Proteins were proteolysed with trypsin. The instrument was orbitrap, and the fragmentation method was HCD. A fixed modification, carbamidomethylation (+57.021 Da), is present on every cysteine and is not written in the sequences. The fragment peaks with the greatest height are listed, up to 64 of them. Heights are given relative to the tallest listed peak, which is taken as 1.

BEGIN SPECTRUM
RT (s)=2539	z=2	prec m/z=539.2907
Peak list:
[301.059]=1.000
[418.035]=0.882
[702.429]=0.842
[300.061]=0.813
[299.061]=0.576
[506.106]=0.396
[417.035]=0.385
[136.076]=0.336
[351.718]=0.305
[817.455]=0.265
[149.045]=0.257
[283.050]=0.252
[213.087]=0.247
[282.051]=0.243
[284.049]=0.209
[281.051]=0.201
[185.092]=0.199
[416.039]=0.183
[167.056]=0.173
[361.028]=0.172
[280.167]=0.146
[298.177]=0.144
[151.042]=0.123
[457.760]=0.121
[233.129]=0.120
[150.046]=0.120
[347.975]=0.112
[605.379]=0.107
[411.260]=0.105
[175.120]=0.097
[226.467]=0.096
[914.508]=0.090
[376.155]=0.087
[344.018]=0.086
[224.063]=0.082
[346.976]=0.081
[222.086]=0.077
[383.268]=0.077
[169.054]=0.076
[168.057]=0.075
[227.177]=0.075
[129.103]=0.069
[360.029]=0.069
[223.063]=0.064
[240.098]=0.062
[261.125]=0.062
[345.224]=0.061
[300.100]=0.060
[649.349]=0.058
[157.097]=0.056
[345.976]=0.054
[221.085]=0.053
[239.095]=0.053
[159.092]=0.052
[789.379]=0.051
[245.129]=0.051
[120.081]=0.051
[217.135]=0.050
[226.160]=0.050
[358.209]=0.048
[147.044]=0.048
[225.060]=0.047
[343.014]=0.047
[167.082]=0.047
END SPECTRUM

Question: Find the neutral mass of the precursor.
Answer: 1076.567 Da, which is the difference m/z − 1.00728 multiplied by 2.

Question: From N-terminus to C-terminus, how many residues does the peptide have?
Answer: Its length is 9 residues.

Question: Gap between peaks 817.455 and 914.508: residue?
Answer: A difference of 97.053 is observed; it matches proline (P), residue mass 97.053.

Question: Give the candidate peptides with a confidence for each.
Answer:
  YPDPFLIGR (99%)

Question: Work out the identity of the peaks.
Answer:
120.081: immonium F
136.076: immonium Y
175.120: y1
233.129: a2
261.125: b2
345.224: y3
351.718: y6²⁺
376.155: b3
457.760: y8²⁺
605.379: y5
702.429: y6
817.455: y7
914.508: y8

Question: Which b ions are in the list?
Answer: b2 and b3.

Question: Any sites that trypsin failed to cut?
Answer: None present.

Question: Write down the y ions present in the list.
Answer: y1, y3, y5, y6, y7 and y8.

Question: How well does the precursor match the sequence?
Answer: Calculated m/z 539.2900 implies an error of +1.3 ppm.